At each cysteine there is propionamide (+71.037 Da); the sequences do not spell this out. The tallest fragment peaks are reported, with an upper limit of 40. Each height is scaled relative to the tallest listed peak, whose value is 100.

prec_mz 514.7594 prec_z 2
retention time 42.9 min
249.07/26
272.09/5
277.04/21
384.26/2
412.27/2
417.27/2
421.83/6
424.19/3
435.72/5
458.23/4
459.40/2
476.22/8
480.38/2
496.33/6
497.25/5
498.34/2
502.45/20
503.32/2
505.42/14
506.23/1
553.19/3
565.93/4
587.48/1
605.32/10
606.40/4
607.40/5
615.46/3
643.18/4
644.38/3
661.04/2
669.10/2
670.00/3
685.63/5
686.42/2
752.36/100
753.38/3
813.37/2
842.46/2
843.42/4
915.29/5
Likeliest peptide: LYFEPMTK
Reliability: 98%
Competing matches: none found
PTMs: none; Elemental formula: C49H73N9O13S; Calculated mass: 1027.5049 Da; Precursor error: -0.6 ppm; Intensity explained: 57%; Bond coverage: 3 of 7; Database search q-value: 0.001; Order taken from the database: L1-Y2, P5-K8
What each peak is: y4 at 476.22, y5 at 605.32, y6 at 752.36, b2 at 277.04, b3 at 424.19, b4 at 553.19, a2 at 249.07, y5 iso1 at 606.40

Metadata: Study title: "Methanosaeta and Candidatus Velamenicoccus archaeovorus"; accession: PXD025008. Sample conditions: run type: fraction series; organism: Methanosaeta and Candidatus Velamenicoccus archaeovorus (enrichment culture); material: cells; medium: methanogenic medium with limonene as carbon source; extract: 10 000 S pellet (10kS cells); fraction: gel slice 02. Digestion enzyme: trypsin. MS/MS on LTQ Orbitrap Velos, fragmentation by CID. Low-resolution MS/MS; allow 0.5 m/z on fragment masses.